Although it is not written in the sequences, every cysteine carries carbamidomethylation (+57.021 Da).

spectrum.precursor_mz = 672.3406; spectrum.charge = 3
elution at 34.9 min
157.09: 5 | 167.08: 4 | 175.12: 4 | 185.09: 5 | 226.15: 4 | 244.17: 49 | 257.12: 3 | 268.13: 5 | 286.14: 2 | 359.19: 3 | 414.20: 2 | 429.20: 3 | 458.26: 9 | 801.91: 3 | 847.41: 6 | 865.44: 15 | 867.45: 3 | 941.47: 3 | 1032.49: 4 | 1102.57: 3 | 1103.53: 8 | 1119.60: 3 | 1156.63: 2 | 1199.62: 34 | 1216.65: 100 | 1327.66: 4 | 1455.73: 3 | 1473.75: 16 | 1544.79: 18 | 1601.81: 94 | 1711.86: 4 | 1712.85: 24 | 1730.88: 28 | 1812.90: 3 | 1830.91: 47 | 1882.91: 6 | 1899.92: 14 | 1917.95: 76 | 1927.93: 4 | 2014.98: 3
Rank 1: PSTQGAQEPPRPAQGPGPSR
How sure: 0.90
Calculated monoisotopic mass: 2013.9980 Da
Protein match: Piwi domain-containing protein (g.29733, A0A1B6F8K3)
Residues: 18-37
Precursor neutral mass: 2014.000 Da
Stretches of unproven order: Q7-E8, P10-S19
Fragment ions: 175.12 y1 +R; 1119.60 y11; 1216.65 y12 +P; 1473.75 y14 +QE; 1544.79 y15 +A; 1601.81 y16 +G; 865.44 y17++ +Q; 1830.91 y18 +T; 1917.95 y19 +S; 185.09 b2 +PS; 286.14 b3 +T; 414.20 b4 +Q; 1102.57 y11-NH3; 1199.62 y12-NH3; 1455.73 y14-H2O; 1711.86 y17-H2O; 1712.85 y17-NH3; 1812.90 y18-H2O; 1899.92 y19-H2O; 167.08 b2-H2O; 268.13 b3-H2O; 257.12 int(QGA)

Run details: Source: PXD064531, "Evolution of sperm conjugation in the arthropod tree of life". Sample details: organism: Cuerna striata; material: spermatostyles (pooled from several males); extract: SDS-PAGE gel slice, in-gel tryptic digest; fraction: gel slice 2. The digest was prepared with trypsin. MS instrument: Orbitrap Fusion Lumos.